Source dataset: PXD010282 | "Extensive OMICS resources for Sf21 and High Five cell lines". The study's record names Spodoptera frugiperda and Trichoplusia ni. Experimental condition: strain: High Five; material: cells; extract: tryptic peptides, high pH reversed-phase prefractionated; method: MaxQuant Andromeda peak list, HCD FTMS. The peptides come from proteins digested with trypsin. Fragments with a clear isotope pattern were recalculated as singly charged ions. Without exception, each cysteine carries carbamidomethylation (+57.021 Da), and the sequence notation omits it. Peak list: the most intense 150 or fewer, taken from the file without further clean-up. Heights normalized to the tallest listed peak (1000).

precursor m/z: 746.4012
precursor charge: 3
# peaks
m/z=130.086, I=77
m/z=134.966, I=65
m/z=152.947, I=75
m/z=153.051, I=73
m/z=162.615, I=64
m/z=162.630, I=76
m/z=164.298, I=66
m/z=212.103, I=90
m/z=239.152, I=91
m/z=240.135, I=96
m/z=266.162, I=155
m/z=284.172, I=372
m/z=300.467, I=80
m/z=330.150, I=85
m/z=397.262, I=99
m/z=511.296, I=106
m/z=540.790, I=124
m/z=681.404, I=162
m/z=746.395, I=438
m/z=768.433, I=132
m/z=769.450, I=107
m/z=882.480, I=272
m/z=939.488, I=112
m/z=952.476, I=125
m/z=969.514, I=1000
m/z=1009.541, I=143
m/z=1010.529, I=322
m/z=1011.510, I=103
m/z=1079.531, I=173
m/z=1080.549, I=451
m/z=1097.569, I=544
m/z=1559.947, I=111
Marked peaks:
mz,ion
130.086,y1-NH3+
239.152,b2-H2O+
240.135,b2-NH3+
266.162,y2-H2O+
284.172,y2+
397.262,y3+
511.296,y4+
681.404,y6+
768.433,y7+
882.480,y8+
939.488,b9-NH3+
952.476,y9-NH3+
969.514,y9+
1009.541,b10-H2O+
1010.529,b10-NH3+
1080.549,y10-NH3+
1097.569,y10+
Top candidate: QKLEDLAASAIQSNSAVNIHK (0.90)
Modifications: none
Calculated monoisotopic mass: 2236.1812 Da
Error: +0.3 ppm
Precursor neutral mass: 2236.182 Da